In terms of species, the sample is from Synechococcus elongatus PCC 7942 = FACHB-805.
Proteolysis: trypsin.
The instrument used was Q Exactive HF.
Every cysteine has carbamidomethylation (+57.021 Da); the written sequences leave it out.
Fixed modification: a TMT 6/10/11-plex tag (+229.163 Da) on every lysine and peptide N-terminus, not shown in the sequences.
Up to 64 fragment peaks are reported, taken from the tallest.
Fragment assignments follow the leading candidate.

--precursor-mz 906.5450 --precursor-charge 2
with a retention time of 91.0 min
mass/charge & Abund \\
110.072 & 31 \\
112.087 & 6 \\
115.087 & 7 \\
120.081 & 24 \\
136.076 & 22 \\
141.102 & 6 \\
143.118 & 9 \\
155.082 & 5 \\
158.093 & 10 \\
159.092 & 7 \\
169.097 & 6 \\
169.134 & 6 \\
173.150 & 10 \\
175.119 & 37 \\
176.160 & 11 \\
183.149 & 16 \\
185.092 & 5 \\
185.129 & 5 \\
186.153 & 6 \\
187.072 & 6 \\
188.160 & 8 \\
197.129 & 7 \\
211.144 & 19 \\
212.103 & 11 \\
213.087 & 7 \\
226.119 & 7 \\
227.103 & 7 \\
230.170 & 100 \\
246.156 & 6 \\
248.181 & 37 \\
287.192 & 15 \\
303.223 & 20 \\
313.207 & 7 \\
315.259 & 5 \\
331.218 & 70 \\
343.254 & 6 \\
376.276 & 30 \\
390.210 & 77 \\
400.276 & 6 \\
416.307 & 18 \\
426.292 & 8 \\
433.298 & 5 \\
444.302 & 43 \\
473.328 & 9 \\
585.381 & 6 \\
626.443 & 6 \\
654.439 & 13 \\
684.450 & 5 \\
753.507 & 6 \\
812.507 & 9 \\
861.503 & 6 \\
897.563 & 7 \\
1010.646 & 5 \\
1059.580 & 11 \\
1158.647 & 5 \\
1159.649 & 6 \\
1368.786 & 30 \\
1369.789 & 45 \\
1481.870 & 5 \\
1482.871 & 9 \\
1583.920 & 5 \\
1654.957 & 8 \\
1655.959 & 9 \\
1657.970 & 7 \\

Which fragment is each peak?
112.087	immonium R-NH3
158.093	y1-NH3
175.119	y1
230.170	intact tag
303.223	a1
331.218	b1
390.210	y4
416.307	a2
426.292	b2-H2O
444.302	b2
626.443	a4
654.439	b4
753.507	b5
897.563	b7
1010.646	b8
1059.580	y11
1158.647	y12
1159.649	y12 iso1
1368.786	y14
1369.789	y14 iso1
1481.870	y15
1482.871	y15 iso1

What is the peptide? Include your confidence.
TLPLVSGLLLADAGSR, high, 99%

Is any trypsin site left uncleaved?
None.